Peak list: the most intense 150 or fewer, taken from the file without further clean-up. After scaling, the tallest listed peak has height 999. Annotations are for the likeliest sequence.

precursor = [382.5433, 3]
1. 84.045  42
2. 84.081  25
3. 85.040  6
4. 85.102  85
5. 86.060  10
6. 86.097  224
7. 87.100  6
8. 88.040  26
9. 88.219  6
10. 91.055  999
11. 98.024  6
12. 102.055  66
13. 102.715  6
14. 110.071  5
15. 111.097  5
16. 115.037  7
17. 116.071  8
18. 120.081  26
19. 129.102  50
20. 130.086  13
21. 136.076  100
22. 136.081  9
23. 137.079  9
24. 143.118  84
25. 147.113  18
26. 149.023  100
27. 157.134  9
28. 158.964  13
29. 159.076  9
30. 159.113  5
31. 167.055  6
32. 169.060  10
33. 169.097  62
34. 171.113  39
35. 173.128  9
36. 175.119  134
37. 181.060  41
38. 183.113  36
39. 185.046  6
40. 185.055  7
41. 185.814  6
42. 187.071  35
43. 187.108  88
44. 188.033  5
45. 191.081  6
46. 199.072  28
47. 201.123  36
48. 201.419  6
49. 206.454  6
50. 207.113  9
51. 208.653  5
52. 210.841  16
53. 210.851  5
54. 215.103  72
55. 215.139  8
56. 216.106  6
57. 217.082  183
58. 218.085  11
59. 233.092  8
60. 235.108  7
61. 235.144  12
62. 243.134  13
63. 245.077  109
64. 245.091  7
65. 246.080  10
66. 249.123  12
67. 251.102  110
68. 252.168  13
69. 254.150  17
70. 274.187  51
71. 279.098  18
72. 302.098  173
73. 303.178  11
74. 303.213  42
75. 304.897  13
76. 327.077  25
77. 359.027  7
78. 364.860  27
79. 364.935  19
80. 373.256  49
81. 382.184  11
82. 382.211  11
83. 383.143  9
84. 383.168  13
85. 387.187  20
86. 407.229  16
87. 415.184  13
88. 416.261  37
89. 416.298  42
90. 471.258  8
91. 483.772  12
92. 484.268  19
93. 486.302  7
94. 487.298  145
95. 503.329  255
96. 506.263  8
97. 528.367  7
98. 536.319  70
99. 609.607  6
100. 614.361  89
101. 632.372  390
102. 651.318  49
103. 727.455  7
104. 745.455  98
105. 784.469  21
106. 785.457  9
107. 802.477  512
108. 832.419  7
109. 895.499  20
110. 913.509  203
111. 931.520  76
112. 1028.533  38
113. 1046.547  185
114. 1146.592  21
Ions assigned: y(1) +R = 175.12, y(2) +K = 303.21, y(3) +L = 416.30, y(3)^2 = 208.65, y(4) +S = 503.33, y(4)^2 = 252.17, y(5) +E = 632.37, y(6) +L = 745.46, y(7) +G = 802.48, y(8) +E = 931.52, y(9) +D = 1046.55, b(2) +VD = 215.10, y(4)-NH3 = 486.30, y(5)-H2O = 614.36, y(7)-H2O = 784.47, y(7)-NH3 = 785.46, y(8)-H2O = 913.51, y(9)-H2O = 1028.53, a(2) = 187.11, GL-CO internal = 143.12, EG-CO internal = 159.08, EG-H2O internal = 169.06, GL internal = 171.11, SL-CO internal = 173.13, SL-H2O internal = 183.11, EG internal = 187.07, ES-H2O internal = 199.07, SL internal = 201.12, LE-CO internal = 215.14, ES internal = 217.08, LE internal = 243.13, DE internal = 245.08, DEG internal = 302.10, GLES internal = 387.19, DEGL internal = 415.18, immonium E-H2O = 84.05, immonium K-NH3 = 84.08, immonium L/I = 86.10, immonium D = 88.04, immonium E = 102.06, immonium L/I M+1 = 87.10, b(2) M+1 = 216.11, ES internal M+1 = 218.09, DE internal M+1 = 246.08
Proposed peptide: VDEGLESLKR, 99%
Chemical formula: C48H84N14O18
Theoretical neutral mass: 1144.6088 Da
Mass error: -0.6 ppm
Backbone bonds with an ion: 9 of 9
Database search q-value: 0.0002
Protein: TPR repeat protein (NVIE_008090, A0A060HN84)
Position in protein: 151-160
Organism: Nitrososphaera viennensis
Residues whose order the peaks leave open: none

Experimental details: Organism of origin: Nitrososphaera viennensis EN76. Sample conditions: strain: EN76; material: membrane fraction; medium: freshwater medium with ammonium chloride and pyruvate; setting: continuous bioreactor culture; extract: n-dodecyl-beta-D-maltoside solubilised membrane proteins, gel bands. enzyme=trypsin. The instrument used was Q Exactive HF. Processing: isotope clusters collapsed and converted to charge 1; other peaks left as measured.